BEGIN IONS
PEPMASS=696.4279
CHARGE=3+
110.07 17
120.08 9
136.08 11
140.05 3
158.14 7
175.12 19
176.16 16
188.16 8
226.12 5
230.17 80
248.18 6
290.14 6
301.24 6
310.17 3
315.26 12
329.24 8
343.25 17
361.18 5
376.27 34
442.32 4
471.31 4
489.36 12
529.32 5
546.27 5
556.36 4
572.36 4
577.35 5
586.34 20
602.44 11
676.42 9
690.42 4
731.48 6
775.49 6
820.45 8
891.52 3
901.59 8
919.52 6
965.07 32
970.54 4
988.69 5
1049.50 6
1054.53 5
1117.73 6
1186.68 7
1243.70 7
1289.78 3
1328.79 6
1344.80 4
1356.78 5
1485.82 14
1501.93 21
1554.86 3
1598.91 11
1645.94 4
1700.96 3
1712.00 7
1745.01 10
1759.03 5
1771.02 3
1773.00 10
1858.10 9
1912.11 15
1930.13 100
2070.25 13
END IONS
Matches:
1) (+229.16)-VINLEGDEAALK(+229.16)K(+229.16) (prob. 85%)
Chemical formula: C85[13C]12H166N19[15N]3O27
Protein: Spatacsin C-terminal domain-containing protein (NEMVEDRAFT_v1g91874, A7RSC4)
Protein positions: 219-231
Organism: Nematostella vectensis
Measured neutral mass: 2086.262 Da
Order not shown by the fragments: L4-E5, G6-D7, A9-K12
Peak assignments:
376.27 → y1
988.69 → y5
1117.73 → y6
1289.78 → y8
1645.94 → y11
1759.03 → y12
329.24 → b1
442.32 → b2
556.36 → b3
970.54 → b7
1712.00 → b12
301.24 → a1
690.42 → precursor-H2O(3+)
230.17 → tag ion

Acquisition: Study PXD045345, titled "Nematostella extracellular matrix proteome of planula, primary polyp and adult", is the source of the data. The sample analysed here came from Nematostella vectensis. Conditions of this sample: material: decellularized mesoglea (extracellular matrix). The protease used was trypsin. Instrument for these spectra: Q Exactive.